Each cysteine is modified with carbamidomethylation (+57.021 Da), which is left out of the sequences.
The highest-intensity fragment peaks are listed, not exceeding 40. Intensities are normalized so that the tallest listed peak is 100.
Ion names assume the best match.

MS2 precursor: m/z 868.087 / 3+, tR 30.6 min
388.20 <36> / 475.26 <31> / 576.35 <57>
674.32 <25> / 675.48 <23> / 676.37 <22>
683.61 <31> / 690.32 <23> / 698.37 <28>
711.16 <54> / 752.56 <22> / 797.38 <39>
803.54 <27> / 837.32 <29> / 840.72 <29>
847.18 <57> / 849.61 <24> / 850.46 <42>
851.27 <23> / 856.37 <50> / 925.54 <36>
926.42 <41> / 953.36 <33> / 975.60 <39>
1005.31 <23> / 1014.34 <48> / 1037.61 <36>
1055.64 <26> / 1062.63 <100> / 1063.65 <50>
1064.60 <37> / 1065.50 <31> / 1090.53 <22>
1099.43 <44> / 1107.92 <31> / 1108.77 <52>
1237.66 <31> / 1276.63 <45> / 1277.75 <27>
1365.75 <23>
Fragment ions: 388.20 (y_4), 475.26 (y_5), 576.35 (y_6), 674.32 (y_13-H2O++ or b_12-H2O++), 683.61 (y_13++ or b_12++), 698.37 (b_6), 803.54 (y_8), 953.36 (y_18++), 975.60 (y_10), 1005.31 (b_18-H2O++), 1014.34 (b_18++), 1037.61 (b_9), 1055.64 (b_19-H2O++), 1107.92 (b_20++), 1237.66 (y_12 or b_11), 1365.75 (b_12 or y_13)
Top hit: FADQHVPEISIQDM[+15.9949]TAQVTSPSGK - high
PTMs: oxidation on M14
Calculated mass: 2601.2381 Da
Bonds covered: 7 of 23
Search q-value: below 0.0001
Source protein: Isoform 3 of Filamin-A (FLNA, P21333-3)
Neutral mass: 2601.239 Da

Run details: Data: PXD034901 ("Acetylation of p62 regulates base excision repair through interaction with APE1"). The specimen is from Homo sapiens. Experimental condition: material: cells; genotype: Flag-p62 K264Q (acetylation-mimic) expression; treatment: pull-down bait Flag-p62-K264Q; extract: Flag-M2 affinity purification. Protease: trypsin. Recorded with CID fragmentation (instrument: LTQ Orbitrap Elite). MS2 resolution: low (0.5 m/z tolerance).